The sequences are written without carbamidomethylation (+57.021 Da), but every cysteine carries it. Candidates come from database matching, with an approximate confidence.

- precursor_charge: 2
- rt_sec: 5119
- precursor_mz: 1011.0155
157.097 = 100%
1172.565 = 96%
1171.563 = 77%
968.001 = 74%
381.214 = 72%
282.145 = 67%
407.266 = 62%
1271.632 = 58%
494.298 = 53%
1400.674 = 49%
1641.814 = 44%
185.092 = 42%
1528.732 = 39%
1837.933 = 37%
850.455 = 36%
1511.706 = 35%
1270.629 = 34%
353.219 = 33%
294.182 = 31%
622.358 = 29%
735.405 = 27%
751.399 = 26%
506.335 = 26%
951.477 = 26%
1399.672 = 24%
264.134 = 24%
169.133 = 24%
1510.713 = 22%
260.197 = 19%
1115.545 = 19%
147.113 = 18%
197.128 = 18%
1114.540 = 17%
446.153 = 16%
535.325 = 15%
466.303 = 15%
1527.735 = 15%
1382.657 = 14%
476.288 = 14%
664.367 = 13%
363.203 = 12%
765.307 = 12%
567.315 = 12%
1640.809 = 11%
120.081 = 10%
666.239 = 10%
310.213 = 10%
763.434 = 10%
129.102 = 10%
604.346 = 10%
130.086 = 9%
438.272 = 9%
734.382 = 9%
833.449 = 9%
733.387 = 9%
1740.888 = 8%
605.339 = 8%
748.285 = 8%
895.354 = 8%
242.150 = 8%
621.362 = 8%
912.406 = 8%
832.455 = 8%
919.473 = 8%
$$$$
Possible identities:
1) SPPVLQEVGYTDNDVFIK (99%)
Modified residues: none; Precursor mass error: +0.6 ppm; Explained intensity: 77%; Cleavages seen: 15 of 17; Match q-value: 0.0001; Source protein: signal peptidase I (KIW84_070406, A0A9D4ZUE7); Observed mass: 2020.016 Da; Residues whose order the peaks leave open: S1-P2, T11-D12
Fragment assignments:
157.097 → a2+
1172.565 → y10+ M+1
1171.563 → y10+
381.214 → b4+
282.145 → b3+
407.266 → y3+
494.298 → b5+
1400.674 → b13+
185.092 → b2+
1511.706 → y13-NH3+ M+1
1270.629 → y11+
353.219 → a4+
294.182 → int. PPV
622.358 → b6+
735.405 → y6+
751.399 → b7+
506.335 → y4+
951.477 → y8+
1399.672 → y12+
264.134 → b3-H2O+
169.133 → int. PV-CO
1510.713 → y13-NH3+
260.197 → y2+
1115.545 → y9+ M+1
147.113 → y1+
197.128 → int. PV
1114.540 → y9+
446.153 → int. TDND
535.325 → int. PPVLQ
466.303 → a5+
1527.735 → y13+
1382.657 → b13-H2O+
476.288 → b5-H2O+
664.367 → int. PPVLQE
363.203 → b4-H2O+
567.315 → int. PVLQE
1640.809 → y14+
120.081 → imm(F)
310.213 → int. PVL
129.102 → y1-H2O+
604.346 → b6-H2O+
130.086 → y1-NH3+
438.272 → int. PVLQ
733.387 → b7-H2O+
242.150 → int. LQ
621.362 → y5+
832.455 → b8-H2O+

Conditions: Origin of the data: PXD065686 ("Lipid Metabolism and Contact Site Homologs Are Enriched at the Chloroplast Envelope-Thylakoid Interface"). Sample origin: Lathyrus oleraceus. Protease: trypsin. For these measurements the instrument was Orbitrap Eclipse.